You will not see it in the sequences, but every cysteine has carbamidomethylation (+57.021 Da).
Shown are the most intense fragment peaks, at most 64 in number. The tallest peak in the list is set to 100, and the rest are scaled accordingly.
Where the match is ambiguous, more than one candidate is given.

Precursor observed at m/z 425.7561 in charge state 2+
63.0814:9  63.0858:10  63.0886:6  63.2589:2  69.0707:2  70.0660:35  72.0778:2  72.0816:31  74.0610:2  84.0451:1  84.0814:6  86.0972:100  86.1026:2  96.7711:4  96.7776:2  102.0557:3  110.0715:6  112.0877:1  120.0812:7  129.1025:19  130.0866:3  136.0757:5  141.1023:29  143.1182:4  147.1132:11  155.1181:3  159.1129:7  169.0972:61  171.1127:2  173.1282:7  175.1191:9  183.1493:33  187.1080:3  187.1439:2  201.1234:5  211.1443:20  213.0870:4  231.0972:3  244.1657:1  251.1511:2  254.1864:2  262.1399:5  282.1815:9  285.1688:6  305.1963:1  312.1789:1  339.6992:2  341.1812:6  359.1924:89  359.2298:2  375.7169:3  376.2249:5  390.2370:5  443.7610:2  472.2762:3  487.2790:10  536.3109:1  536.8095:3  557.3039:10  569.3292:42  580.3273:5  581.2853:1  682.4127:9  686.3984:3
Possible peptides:
- APIPIPDK	very high
PTMs: none
Molecular formula: C40H67N9O11
Theoretical neutral mass: 849.4960 Da
Precursor error: +1.9 ppm
Share of listed intensity explained: 72%
Measured neutral mass: 849.498 Da
Peak assignments:
imm P 70.0660
imm K-NH3 84.0814
imm L/I 86.0972
y1-H2O 129.1025
y1-NH3 130.0866
a2 141.1023
y1 147.1132
b2 169.0972
int(PI-CO) 183.1493
int(PI) 211.1443
int(PD) 213.0870
a3 254.1864
y2 262.1399
b3 282.1815
y5++ 285.1688
y3-H2O 341.1812
y3 359.1924
y7++ 390.2370
y4 472.2762
y5 569.3292
y6 682.4127

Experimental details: Peptides were produced with trypsin as the protease. Fragment spectra were generated by HCD and measured on Q Exactive.